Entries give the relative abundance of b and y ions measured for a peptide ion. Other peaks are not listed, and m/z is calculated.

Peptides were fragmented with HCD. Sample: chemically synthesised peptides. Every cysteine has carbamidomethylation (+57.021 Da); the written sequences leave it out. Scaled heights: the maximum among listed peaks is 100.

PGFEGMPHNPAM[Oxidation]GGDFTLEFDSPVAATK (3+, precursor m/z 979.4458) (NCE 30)
147.113 13.0 (y1) / 155.081 42.0 (b2) / 248.160 29.0 (y2) /
302.150 27.0 (b3) / 319.198 37.0 (y3) / 390.235 54.0 (y4) /
427.187 4.0 (b8(2+)) / 431.193 42.0 (b4) / 484.208 16.0 (b9(2+)) /
488.214 14.0 (b5) / 532.735 5.0 (b10(2+)) / 568.253 13.0 (b11(2+)) /
586.356 69.0 (y6) / 619.254 39.0 (b6) / 641.771 18.0 (b12(2+)) /
670.282 7.0 (b13(2+)) / 673.388 77.0 (y7) / 698.792 5.0 (b14(2+)) /
756.306 65.0 (b15(2+)) / 788.415 53.0 (y8) / 829.840 18.0 (b16(2+)) /
853.366 31.0 (b8) / 880.364 18.0 (b17(2+)) / 935.483 100.0 (y9) /
967.409 63.0 (b9) / 985.464 12.0 (y19(2+)) / 1001.427 18.0 (b19(2+)) /
1064.526 91.0 (y10) / 1135.499 14.0 (b11) / 1159.542 18.0 (y22(2+)) /
1177.610 72.0 (y11) / 1278.658 34.0 (y12) / 1282.534 5.0 (b12) /
1425.726 8.0 (y13) / 1511.604 7.0 (b15) / 1654.796 7.0 (y16)

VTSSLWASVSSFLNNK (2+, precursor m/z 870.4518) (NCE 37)
147.113 8.0 (y1) / 201.123 76.0 (b2) / 261.156 51.0 (y2) /
288.155 13.0 (b3) / 375.199 100.0 (y3) / 488.283 71.0 (y4) /
635.351 32.0 (y5) / 674.351 15.0 (b6) / 722.383 35.0 (y6) /
745.388 13.0 (b7) / 809.415 58.0 (y7) / 832.420 5.0 (b8) /
908.484 18.0 (y8) / 995.516 55.0 (y9) / 1066.553 56.0 (y10) /
1252.632 42.0 (y11)

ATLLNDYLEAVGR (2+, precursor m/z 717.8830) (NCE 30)
173.092 13.0 (b2) / 232.140 29.0 (y2) / 286.176 15.0 (b3) /
331.209 8.0 (y3) / 399.260 5.0 (b4) / 402.246 19.0 (y4) /
531.289 24.0 (y5) / 628.330 5.0 (b6) / 644.373 30.0 (y6) /
807.436 35.0 (y7) / 904.477 3.0 (b8) / 922.463 38.0 (y8) /
1036.506 100.0 (y9) / 1149.590 40.0 (y10) / 1262.674 10.0 (y11)

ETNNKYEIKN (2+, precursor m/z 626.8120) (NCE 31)
133.061 29.0 (y1) / 231.098 16.0 (b2) / 261.156 100.0 (y2) /
374.240 29.0 (y3) / 503.282 12.0 (y4) / 511.767 17.0 (y8(2+)) /
560.785 19.0 (b9(2+)) / 562.291 32.0 (y9(2+)) / 587.278 12.0 (b5) /
666.346 21.0 (y5) / 750.342 12.0 (b6) / 794.441 17.0 (y6) /
879.384 68.0 (b7) / 992.468 65.0 (b8) / 1022.527 14.0 (y8)

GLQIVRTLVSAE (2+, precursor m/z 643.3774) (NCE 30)
148.060 100.0 (y1) / 171.113 10.0 (b2) / 219.098 67.0 (y2) /
299.171 7.0 (b3) / 306.130 43.0 (y3) / 384.740 10.0 (b7(2+)) /
405.198 10.0 (y4) / 412.255 11.0 (b4) / 441.282 18.0 (b8(2+)) /
490.816 8.0 (b9(2+)) / 511.324 5.0 (b5) / 534.332 14.0 (b10(2+)) /
558.325 1.0 (y10(2+)) / 569.851 2.0 (b11(2+)) / 667.425 9.0 (b6) /
768.473 15.0 (b7) / 775.431 22.0 (y7) / 874.499 25.0 (y8) /
881.557 44.0 (b8) / 980.625 99.0 (b9) / 1067.657 40.0 (b10) /
1115.642 4.0 (y10) / 1138.694 20.0 (b11)

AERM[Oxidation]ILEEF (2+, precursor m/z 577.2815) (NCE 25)
166.086 65.0 (y1) / 201.087 3.0 (b2) / 295.129 17.0 (y2) /
309.157 4.0 (b5(2+)) / 357.188 2.0 (b3) / 365.699 9.0 (b6(2+)) /
424.171 8.0 (y3) / 430.221 22.0 (b7(2+)) / 494.742 27.0 (b8(2+)) /
504.223 3.0 (b4) / 537.255 4.0 (y4) / 617.308 32.0 (b5) /
730.392 73.0 (b6) / 859.434 100.0 (b7) / 953.476 3.0 (y7) /
988.477 64.0 (b8)

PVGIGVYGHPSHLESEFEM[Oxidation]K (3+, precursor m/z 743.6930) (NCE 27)
147.113 5.0 (y1) / 197.128 39.0 (b2) / 254.150 30.0 (b3) /
294.148 13.0 (y2) / 367.234 20.0 (b4) / 424.255 4.0 (b5) /
440.737 2.0 (b9(2+)) / 523.324 7.0 (b6) / 532.780 2.0 (b11(2+)) /
570.259 5.0 (y4) / 583.263 4.0 (y9(2+)) / 601.309 4.0 (b12(2+)) /
657.851 5.0 (b13(2+)) / 675.306 21.0 (y11(2+)) / 686.387 3.0 (b7) /
699.302 2.0 (y5) / 722.373 33.0 (b14(2+)) / 743.409 86.0 (b8) /
765.889 1.0 (b15(2+)) / 772.346 10.0 (y13(2+)) / 786.334 5.0 (y6) /
830.410 5.0 (b16(2+)) / 853.878 26.0 (y14(2+)) / 880.468 12.0 (b9) /
903.412 11.0 (y15(2+)) / 915.376 7.0 (y7) / 931.923 67.0 (y16(2+)) /
968.465 6.0 (b18(2+)) / 988.465 11.0 (y17(2+)) / 1016.975 100.0 (y18(2+)) /
1028.460 5.0 (y8) / 1041.983 2.0 (b19(2+)) / 1064.552 2.0 (b11) /
1066.510 14.0 (y19(2+)) / 1165.519 3.0 (y9) / 1252.551 1.0 (y10) /
1349.604 12.0 (y11)

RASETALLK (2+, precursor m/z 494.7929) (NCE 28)
147.113 43.0 (y1) / 260.197 32.0 (y2) / 308.656 4.0 (b6(2+)) /
365.198 5.0 (b7(2+)) / 373.281 5.0 (y3) / 444.220 4.0 (b4) /
545.268 4.0 (b5) / 545.366 3.0 (y5) / 616.305 48.0 (b6) /
729.389 100.0 (b7) / 761.440 1.0 (y7) / 832.477 2.0 (y8) /
842.473 60.0 (b8)

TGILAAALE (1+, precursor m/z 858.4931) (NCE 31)
148.060 9.0 (y1) / 261.145 24.0 (y2) / 272.160 82.0 (b3) /
385.245 27.0 (b4) / 403.219 9.0 (y4) / 456.282 49.0 (b5) /
474.256 7.0 (y5) / 527.319 86.0 (b6) / 587.340 9.0 (y6) /
598.356 100.0 (b7) / 711.440 12.0 (b8)

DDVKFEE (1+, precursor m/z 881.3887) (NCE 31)
231.061 39.0 (b2) / 330.130 52.0 (b3) / 424.171 15.0 (y3) /
458.225 24.0 (b4) / 552.266 96.0 (y4) / 605.293 100.0 (b5) /
651.335 43.0 (y5) / 734.336 55.0 (b6)

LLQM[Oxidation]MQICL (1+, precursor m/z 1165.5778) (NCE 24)
502.269 5.0 (b4) / 533.275 2.0 (y4) / 633.310 18.0 (b5) /
664.316 4.0 (y5) / 761.368 50.0 (b6) / 811.351 9.0 (y6) /
874.453 100.0 (b7) / 939.410 13.0 (y7) / 1034.483 56.0 (b8)

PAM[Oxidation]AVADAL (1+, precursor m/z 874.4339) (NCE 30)
169.097 6.0 (b2) / 316.133 57.0 (b3) / 387.170 100.0 (b4) /
486.238 48.0 (b5) / 557.275 23.0 (b6) / 672.302 28.0 (b7) /
743.339 11.0 (b8)

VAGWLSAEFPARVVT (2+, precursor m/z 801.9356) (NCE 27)
120.066 1.0 (y1) / 171.113 9.0 (b2) / 219.134 3.0 (y2) /
228.134 10.0 (b3) / 414.214 33.0 (b4) / 474.303 4.0 (y4) /
527.298 22.0 (b5) / 545.341 3.0 (y5) / 614.330 4.0 (b6) /
642.393 64.0 (y6) / 643.338 9.0 (b12(2+)) / 685.367 6.0 (b7) /
688.372 2.0 (y12(2+)) / 692.872 18.0 (b13(2+)) / 742.406 8.0 (b14(2+)) /
789.462 39.0 (y7) / 814.409 7.0 (b8) / 918.504 32.0 (y8) /
961.478 5.0 (b9) / 989.541 34.0 (y9) / 1076.573 100.0 (y10) /
1189.658 51.0 (y11) / 1285.669 3.0 (b12) / 1375.737 2.0 (y12) /
1384.737 3.0 (b13) / 1432.758 7.0 (y13) / 1503.795 1.0 (y14)

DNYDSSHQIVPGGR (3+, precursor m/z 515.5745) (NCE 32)
175.119 4.0 (y1) / 193.611 13.0 (y4(2+)) / 230.077 25.0 (b2) /
289.162 7.0 (y3) / 386.215 100.0 (y4) / 432.246 15.0 (y8(2+)) /
475.762 4.0 (y9(2+)) / 485.283 23.0 (y5) / 519.278 11.0 (y10(2+)) /
576.791 20.0 (y11(2+)) / 598.367 23.0 (y6) / 658.323 21.0 (y12(2+)) /
726.426 20.0 (y7) / 819.290 3.0 (b7) / 863.485 3.0 (y8) /
947.349 6.0 (b8) / 1060.433 3.0 (b9)